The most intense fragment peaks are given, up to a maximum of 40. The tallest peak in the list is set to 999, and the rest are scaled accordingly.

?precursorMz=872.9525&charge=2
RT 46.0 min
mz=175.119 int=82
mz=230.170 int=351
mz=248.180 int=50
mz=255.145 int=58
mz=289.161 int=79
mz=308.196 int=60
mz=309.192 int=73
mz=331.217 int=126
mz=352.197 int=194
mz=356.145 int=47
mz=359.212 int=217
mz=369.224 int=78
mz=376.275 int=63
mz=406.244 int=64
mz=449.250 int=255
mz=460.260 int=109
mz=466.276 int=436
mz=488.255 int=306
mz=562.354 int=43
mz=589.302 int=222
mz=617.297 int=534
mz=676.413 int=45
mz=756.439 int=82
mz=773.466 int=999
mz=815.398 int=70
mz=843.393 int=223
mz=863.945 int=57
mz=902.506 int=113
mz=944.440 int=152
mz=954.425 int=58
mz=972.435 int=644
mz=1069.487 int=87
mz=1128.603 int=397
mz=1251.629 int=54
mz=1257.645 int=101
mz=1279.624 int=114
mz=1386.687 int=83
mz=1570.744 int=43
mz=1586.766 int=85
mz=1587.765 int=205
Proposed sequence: (+229.16)-EEEPEEPPLPPPR
Reliability: 99%
Runners-up: -
Monoisotopic mass: 1743.8882 Da
Intensity explained: 90%
Cleavages seen: 9 of 12
Neutral mass: 1743.890 Da
Marked peaks: y1 (175.119), y3 (369.224), y4 (466.276), y6 (676.413), y7 (773.466), y8 (902.506), y10 (1128.603), y11 (1257.645), y12 (1386.687), b1 (359.212), b2 (488.255), b3 (617.297), b5 (843.393), b6 (972.435), b7 (1069.487), b9 (1279.624), y2-NH3 (255.145), y3-NH3 (352.197), y4-NH3 (449.250), y7-NH3 (756.439), b6-H2O (954.425), a1 (331.217), a2 (460.260), a3 (589.302), a5 (815.398), a6 (944.440), a9 (1251.629), p-H2O^2 (863.945), int PPL (308.196), int EEP (356.145), whole tag (230.170)

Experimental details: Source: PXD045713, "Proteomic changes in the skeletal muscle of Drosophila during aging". The sample originates from Drosophila melanogaster. Sample details: run type: fraction series; strain: w1118; material: thorax (skeletal muscle), male; mixed conditions: age 1 week and 8 weeks; fraction: 12. Enzyme used for proteolysis: trypsin. Fragment spectra were generated by HCD and measured on Orbitrap Fusion.